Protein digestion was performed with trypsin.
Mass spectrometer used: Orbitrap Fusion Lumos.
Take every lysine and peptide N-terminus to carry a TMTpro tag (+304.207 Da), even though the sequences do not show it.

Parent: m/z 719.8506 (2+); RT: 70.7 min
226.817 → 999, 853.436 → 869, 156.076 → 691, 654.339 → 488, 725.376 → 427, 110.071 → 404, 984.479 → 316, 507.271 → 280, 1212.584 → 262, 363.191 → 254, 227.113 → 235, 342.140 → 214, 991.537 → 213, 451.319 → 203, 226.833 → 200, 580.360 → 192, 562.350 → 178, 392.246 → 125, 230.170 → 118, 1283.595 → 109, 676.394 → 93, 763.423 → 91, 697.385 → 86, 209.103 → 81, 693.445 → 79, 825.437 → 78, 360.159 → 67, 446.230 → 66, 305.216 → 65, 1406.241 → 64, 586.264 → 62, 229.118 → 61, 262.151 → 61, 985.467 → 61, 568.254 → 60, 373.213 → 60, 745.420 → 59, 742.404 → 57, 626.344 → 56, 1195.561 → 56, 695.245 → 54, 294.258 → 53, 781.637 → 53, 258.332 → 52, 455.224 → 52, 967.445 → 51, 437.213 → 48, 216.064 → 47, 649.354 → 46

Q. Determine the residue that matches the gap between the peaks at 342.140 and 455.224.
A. The residue mass of leucine or isoleucine (L/I) is 113.084, which matches the gap of 113.084.

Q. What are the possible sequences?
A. SDFAQMLDAH
Confidence in the match: firm

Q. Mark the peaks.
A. 853.436 [b5]; 156.076 [y1]; 654.339 [b3]; 725.376 [b4]; 110.071 [Imm-H]; 984.479 [b6]; 507.271 [b2]; 1212.584 [b8]; 227.113 [y2]; 342.140 [y3]; 392.246 [b1]; 697.385 [a4]; 209.103 [y2-18]; 825.437 [a5]; 360.159 [int(MLD)]; 305.216 [intact tag]; 586.264 [y5]; 229.118 [int(LD)]; 568.254 [y5-18]; 626.344 [a3]; 1195.561 [b8-17]; 455.224 [y4]; 967.445 [b6-17]; 437.213 [y4-18]